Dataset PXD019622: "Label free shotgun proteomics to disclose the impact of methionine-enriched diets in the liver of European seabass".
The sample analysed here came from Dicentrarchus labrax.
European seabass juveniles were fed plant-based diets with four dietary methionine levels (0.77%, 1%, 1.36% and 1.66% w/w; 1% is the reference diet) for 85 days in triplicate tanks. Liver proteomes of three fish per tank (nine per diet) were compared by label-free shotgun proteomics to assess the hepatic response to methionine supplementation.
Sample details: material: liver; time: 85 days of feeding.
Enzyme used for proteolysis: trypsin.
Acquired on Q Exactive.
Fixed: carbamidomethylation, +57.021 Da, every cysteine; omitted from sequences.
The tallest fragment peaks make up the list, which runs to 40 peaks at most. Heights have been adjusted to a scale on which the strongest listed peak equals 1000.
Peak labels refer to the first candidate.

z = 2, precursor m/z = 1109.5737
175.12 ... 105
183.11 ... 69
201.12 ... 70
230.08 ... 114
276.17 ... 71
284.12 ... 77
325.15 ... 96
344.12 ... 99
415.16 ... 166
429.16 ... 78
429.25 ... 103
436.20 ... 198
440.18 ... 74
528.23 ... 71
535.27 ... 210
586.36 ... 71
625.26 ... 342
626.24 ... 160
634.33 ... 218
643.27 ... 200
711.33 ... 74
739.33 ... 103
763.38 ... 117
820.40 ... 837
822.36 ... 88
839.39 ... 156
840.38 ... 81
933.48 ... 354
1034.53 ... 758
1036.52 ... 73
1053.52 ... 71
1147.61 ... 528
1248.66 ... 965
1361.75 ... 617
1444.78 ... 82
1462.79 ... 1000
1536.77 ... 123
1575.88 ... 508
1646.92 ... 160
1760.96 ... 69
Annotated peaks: 175.12 is y1+ +R, 276.17 is y2+ +T, 436.20 is y3+ +C, 535.27 is y4+ +V, 634.33 is y5+ +V, 763.38 is y6+ +E, 820.40 is y7+ +G, 933.48 is y8+ +I, 1034.53 is y9+ +T, 1147.61 is y10+ +L, 1248.66 is y11+ +T, 1361.75 is y12+ +L, 1462.79 is y13+ +T, 1575.88 is y14+ +L, 1646.92 is y15+ +A, 1760.96 is y16+ +N, 643.27 is b6+, 1444.78 is y13-H2O+, 325.15 is b3-H2O+, 440.18 is b4-H2O+, 625.26 is b6-H2O+, 626.24 is b6-NH3+, 739.33 is b7-NH3+, 839.39 is b8-H2O+, 840.38 is b8-NH3+, 1053.52 is b10-H2O+, 201.12 is a2+, 230.08 is internal ND, 344.12 is internal NDN, 415.16 is internal NDNA
Match: EVNDNALTLTLTIGEVVCTR, 99%
PTMs: only the fixed ones | Chemical formula: C93H160N26O34S | Calculated mass: 2217.1311 Da | Precursor error: +0.8 ppm | Share of listed intensity explained: 91% | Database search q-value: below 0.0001 | Species: Dicentrarchus labrax | Observed mass: 2217.133 Da